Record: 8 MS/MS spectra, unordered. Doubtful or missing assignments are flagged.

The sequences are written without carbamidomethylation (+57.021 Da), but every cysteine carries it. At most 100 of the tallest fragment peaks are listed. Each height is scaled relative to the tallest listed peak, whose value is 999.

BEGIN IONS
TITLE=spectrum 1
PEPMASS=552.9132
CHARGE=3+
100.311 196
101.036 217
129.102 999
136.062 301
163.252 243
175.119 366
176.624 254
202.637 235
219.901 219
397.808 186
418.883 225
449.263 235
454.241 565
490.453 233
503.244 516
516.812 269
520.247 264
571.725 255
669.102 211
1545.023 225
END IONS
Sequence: unknown

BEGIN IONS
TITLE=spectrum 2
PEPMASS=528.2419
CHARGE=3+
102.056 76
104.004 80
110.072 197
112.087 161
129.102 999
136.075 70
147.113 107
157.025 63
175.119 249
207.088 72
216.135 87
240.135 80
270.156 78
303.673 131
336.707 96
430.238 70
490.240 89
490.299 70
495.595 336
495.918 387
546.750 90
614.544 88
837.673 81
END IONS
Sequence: unidentified

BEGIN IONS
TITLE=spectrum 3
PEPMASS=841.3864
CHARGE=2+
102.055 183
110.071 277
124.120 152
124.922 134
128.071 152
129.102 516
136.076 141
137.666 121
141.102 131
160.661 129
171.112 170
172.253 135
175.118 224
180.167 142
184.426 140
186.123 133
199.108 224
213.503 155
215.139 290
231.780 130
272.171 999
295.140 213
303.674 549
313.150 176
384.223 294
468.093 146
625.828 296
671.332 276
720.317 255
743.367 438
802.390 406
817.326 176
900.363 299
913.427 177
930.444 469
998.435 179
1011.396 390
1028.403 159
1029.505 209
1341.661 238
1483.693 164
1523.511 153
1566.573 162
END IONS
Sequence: unassigned

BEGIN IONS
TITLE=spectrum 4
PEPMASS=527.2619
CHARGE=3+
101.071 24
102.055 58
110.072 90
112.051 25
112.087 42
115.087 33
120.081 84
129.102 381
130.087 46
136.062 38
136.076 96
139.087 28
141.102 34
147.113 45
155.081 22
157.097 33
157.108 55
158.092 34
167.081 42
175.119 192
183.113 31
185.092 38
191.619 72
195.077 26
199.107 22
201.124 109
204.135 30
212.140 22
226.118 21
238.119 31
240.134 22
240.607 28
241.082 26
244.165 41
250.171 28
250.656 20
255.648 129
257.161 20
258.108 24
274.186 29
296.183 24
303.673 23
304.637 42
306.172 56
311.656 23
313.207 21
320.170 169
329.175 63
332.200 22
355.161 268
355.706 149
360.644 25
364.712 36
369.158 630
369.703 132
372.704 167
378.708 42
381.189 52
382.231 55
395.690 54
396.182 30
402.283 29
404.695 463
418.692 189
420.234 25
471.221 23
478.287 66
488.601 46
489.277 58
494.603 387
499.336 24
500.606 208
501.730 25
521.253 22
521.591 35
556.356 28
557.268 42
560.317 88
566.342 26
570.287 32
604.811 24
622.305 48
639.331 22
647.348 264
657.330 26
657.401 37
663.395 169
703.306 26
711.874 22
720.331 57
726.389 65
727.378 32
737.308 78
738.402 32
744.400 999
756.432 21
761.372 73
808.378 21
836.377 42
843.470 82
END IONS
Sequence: unassigned

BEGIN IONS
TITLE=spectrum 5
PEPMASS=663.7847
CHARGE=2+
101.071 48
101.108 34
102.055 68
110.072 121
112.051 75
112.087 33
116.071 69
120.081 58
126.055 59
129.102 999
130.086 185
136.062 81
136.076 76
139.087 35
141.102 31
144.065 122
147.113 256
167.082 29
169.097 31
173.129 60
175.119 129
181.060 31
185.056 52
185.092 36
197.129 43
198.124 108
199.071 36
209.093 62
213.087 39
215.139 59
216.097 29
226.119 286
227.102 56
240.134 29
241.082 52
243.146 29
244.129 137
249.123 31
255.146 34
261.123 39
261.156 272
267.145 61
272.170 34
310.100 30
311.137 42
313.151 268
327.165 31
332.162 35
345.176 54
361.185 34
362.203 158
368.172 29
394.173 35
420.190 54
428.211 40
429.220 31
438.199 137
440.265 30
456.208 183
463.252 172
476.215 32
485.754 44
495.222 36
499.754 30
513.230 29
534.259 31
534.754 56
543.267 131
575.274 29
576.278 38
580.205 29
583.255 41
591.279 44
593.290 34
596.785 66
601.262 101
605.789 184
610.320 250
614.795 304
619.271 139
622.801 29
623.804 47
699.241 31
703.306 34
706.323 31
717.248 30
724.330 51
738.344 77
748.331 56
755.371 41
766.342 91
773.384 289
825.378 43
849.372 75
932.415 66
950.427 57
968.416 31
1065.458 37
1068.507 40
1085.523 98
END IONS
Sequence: [Acetyl]-TDS[Phospho]KYFTTNK
How sure: confident
Matched intensity: 54%
Fragment ions:
129.102 → y1-H2O
614.795 → prec-H3PO4++
773.384 → y6
261.156 → y2
147.113 → y1
610.320 → y5
130.086 → y1-NH3
456.208 → b4-H3PO4
463.252 → y4
362.203 → y3
619.271 → b5-H3PO4
244.129 → y2-NH3
543.267 → y9-H3PO4++
144.065 → b1
1085.523 → y9-H3PO4
766.342 → b6-H3PO4
136.076 → Y immonium
116.071 → a1
120.081 → F immonium
345.176 → y3-NH3
241.082 → b2-H2O
485.754 → y8-H3PO4++
311.137 → internal YF
583.255 → y9-H2O++
755.371 → y6-H2O
101.108 → K immonium
593.290 → y5-NH3
249.123 → internal FT
699.241 → b5-H2O
717.248 → b5
243.146 → y2-H2O
513.230 → internal YFTT
216.097 → internal TN

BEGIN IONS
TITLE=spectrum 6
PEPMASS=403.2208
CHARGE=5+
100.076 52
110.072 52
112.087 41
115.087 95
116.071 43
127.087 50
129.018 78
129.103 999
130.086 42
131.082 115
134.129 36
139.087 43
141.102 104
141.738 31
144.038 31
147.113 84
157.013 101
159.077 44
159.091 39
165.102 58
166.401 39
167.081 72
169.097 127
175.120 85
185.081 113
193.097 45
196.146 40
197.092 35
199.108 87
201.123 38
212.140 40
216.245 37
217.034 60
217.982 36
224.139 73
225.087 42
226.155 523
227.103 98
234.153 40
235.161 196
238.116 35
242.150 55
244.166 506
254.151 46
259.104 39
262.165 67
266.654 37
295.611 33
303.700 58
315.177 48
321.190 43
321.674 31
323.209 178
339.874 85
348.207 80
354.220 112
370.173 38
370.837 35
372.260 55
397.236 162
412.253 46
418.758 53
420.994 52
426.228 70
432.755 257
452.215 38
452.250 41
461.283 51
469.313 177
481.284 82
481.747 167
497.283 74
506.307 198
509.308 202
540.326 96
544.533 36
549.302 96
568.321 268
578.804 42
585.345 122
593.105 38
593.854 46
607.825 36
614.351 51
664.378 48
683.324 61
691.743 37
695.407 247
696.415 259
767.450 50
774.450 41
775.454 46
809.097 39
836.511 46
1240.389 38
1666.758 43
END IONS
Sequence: unknown

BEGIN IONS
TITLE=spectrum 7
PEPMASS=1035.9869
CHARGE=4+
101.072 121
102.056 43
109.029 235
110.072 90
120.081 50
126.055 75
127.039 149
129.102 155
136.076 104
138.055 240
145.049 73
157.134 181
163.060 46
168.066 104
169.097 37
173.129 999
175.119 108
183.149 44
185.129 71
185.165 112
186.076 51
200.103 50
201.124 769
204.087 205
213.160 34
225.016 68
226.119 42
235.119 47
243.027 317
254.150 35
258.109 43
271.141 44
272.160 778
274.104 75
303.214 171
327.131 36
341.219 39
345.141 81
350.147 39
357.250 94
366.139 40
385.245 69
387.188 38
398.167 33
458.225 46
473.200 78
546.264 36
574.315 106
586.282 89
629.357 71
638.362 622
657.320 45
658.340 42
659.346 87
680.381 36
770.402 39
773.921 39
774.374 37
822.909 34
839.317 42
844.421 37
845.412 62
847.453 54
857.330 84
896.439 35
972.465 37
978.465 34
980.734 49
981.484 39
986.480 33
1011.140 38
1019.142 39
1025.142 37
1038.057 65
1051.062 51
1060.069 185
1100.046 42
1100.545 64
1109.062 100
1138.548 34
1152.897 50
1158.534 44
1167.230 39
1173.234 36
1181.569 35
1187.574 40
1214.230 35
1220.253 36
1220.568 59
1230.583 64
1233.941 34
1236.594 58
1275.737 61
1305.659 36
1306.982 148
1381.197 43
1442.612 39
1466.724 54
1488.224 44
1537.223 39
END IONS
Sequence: no confident match

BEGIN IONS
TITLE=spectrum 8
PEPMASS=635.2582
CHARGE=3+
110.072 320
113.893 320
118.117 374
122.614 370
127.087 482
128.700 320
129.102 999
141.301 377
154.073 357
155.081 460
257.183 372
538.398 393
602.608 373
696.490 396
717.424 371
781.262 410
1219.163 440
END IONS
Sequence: none found

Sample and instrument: The sample was obtained from Homo sapiens. Mass spectrometer: Q Exactive HF.